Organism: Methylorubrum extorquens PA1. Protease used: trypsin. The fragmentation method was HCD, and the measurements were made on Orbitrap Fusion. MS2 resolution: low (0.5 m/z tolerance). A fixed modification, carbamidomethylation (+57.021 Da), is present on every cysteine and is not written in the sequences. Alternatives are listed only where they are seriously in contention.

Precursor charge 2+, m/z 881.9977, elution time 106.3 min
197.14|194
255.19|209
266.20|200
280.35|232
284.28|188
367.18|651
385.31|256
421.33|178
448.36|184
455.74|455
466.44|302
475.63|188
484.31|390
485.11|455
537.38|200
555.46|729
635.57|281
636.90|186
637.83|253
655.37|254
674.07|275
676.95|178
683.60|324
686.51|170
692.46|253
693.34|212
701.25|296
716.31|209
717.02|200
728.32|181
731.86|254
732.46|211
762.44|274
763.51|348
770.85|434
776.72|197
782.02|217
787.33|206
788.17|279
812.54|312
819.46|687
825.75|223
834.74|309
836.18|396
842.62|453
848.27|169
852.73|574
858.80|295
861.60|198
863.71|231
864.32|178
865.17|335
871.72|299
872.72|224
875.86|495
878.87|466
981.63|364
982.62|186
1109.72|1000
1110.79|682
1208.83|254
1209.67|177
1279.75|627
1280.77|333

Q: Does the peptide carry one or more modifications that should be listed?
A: No reportable modification.

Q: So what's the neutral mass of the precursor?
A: Neutral mass: 1761.981 Da; formula: (m/z − 1.00728) × 2.

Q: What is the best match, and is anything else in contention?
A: SPVTVAVGAFAAGFLLSR (0.99)

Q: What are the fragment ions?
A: {"b3-H2O": 266.20, "b3": 284.28, "b4-H2O": 367.18, "b4": 385.31, "b5": 484.31, "b6-H2O": 537.38, "b6 or y11²⁺": 555.46, "y5": 635.57, "y6": 692.46, "y7": 763.51, "y8": 834.74, "y9": 981.63, "y11": 1109.72, "y11 13C": 1110.79, "y12": 1208.83, "y12 13C": 1209.67, "y13": 1279.75, "y13 13C": 1280.77}

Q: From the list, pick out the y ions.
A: y5, y6, y7, y8, y9, y11, y12 and y13.